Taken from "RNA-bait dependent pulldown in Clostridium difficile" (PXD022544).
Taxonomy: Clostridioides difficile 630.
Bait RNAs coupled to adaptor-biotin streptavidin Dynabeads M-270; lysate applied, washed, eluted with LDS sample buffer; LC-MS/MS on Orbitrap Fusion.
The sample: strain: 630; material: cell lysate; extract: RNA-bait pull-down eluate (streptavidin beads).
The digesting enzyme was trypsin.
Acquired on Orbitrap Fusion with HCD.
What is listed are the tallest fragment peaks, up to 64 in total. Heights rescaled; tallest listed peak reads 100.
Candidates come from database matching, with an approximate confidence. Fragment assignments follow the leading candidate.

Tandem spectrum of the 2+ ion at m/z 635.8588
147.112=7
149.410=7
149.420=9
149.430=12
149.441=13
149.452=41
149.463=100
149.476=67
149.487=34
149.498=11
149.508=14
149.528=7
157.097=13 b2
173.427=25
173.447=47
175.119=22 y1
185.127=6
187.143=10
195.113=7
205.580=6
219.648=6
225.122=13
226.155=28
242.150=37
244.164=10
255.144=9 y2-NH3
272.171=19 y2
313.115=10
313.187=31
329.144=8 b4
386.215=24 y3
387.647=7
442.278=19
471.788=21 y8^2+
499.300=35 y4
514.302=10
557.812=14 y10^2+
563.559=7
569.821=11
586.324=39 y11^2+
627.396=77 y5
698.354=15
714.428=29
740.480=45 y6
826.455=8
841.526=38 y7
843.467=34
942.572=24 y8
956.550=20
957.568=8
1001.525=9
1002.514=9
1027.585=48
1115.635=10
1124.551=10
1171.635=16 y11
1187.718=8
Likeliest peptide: VGGDTTIKINPR (0.99)
Mods: none
Formula: C54H95N17O18
Theoretical neutral mass: 1269.7041 Da
Precursor mass error: -0.8 ppm
Bonds covered: 10 of 11
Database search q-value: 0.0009
Species: Clostridioides difficile
Stretches of unproven order: G3-D4